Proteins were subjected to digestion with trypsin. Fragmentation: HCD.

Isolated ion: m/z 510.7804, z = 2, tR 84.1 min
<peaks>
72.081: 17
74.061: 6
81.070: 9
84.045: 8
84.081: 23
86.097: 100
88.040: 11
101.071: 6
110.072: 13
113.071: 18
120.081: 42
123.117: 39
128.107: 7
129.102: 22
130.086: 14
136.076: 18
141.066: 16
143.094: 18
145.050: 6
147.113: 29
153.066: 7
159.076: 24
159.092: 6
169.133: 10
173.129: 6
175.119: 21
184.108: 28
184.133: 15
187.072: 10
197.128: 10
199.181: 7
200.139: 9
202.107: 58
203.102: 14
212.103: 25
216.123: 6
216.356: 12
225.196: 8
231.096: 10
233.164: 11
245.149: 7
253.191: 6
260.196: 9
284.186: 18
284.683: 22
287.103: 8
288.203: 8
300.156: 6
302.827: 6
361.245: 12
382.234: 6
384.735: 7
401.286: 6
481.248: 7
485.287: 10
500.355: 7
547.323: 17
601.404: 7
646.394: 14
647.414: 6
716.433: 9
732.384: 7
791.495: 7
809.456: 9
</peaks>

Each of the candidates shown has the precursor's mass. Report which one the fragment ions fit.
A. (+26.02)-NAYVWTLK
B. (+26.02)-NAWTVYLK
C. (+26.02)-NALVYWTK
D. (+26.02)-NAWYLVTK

Result: A, (+26.02)-NAYVWTLK.

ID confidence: very likely, 85%
What each peak is: [(86.097, "Imm-L/I"), (147.113, "y1"), (184.108, "a2"), (212.103, "b2"), (84.081, "Imm-K-NH3"), (129.102, "y1-H2O"), (136.076, "Imm-Y"), (113.071, "a1"), (72.081, "Imm-V"), (547.323, "y4"), (141.066, "b1"), (130.086, "y1-NH3"), (646.394, "y5"), (361.245, "y3"), (809.456, "y6"), (260.196, "y2"), (159.092, "Imm-W"), (74.061, "Imm-T")]